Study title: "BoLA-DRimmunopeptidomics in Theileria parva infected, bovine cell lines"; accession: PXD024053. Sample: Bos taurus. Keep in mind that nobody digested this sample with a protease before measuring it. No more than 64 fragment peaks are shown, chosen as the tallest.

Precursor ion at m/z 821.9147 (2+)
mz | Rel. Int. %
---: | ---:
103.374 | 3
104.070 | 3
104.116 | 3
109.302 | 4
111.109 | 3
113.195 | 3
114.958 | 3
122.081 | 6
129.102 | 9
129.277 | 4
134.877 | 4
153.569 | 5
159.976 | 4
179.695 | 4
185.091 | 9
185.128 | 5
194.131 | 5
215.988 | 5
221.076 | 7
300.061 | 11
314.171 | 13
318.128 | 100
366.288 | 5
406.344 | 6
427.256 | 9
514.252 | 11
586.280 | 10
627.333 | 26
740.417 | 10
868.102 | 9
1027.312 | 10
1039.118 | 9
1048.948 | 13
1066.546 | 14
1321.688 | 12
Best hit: LAEIEAIQESLQPSD
Conf.: 99%
Calculated mass: 1641.8097 Da
Precursor mass error: +3.1 ppm
Matched intensity: 54%
Protein match: Insulin-like growth factor-binding protein 4 (IGFBP4, Q05716)
Neutral mass: 1641.815 Da
Residues the ladder does not order: L1-A2, E5-A6, Q8-Q12, S14-D15
Peak identities: [(185.091, "int(PS)"), (185.128, "b2"), (221.076, "y2"), (314.171, "b3"), (318.128, "y3"), (427.256, "b4"), (627.333, "b6"), (740.417, "b7"), (1066.546, "b10-H2O")]